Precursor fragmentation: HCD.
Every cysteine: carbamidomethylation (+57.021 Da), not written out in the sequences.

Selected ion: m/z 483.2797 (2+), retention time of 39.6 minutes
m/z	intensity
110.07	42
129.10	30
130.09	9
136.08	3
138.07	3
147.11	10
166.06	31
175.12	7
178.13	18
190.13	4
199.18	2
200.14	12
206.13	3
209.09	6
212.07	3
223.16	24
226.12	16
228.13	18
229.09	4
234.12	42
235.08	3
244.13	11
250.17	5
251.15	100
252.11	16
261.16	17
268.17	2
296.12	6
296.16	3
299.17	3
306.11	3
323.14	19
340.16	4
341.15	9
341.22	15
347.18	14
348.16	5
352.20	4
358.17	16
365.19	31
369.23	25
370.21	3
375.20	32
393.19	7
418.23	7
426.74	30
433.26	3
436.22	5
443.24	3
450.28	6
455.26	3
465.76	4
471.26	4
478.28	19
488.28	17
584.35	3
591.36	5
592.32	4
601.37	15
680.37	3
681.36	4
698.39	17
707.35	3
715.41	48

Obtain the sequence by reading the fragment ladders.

Precursor neutral mass is 964.545 Da (m/z 483.2797, charge state 2+).

y series, C-terminal end first, starting from the mass of water plus a proton (19.018):
y1 147.11: +128.09 = K
y2 261.16: +114.05 = N
y3 375.20: +114.04 = N
y4 488.28: +113.08 = L/I
y5 601.37: +113.09 = L/I
y6 715.41: +114.04 = N
Remainder from the last y ion to MH+: 250.14 = a gap that may be H + L/I (this step gives no order)

The b ions, taken from the N-terminus, build up from a proton (1.007):
b2 251.15: +250.14 = a gap that may be H + L/I (this step gives no order)
b3 365.19: +114.04 = N
b4 478.28: +113.09 = L/I
b5 591.36: +113.08 = L/I
How far from the last b ion to MH+ minus water? 356.18 = a stretch of undetermined residues

Reading, N- to C-terminus: {250.14}NLLNNK (unresolved stretches are given as masses). Each L may be isoleucine.

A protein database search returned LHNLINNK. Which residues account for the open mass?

250.14: LH, 250.143 by calculation
Calculated mass 964.545 Da; observed 964.545 Da.

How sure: very strong, 99%
Assignments:
mz,ion
110.07,H immonium
129.10,y1-H2O+
130.09,y1-NH3+
147.11,y1+
200.14,int. NL-CO
223.16,a2+
228.13,int. NL
229.09,int. NN
244.13,y2-NH3+
251.15,b2+
252.11,int. HN
261.16,y2+
341.22,int. NLI
347.18,b3-H2O+
348.16,b3-NH3+
358.17,y3-NH3+
365.19,b3+
375.20,y3+
418.23,y7-NH3++
426.74,y7++
450.28,a4+
455.26,int. NLIN
471.26,y4-NH3+
478.28,b4+
488.28,y4+
584.35,y5-NH3+
591.36,b5+
601.37,y5+
698.39,y6-NH3+
715.41,y6+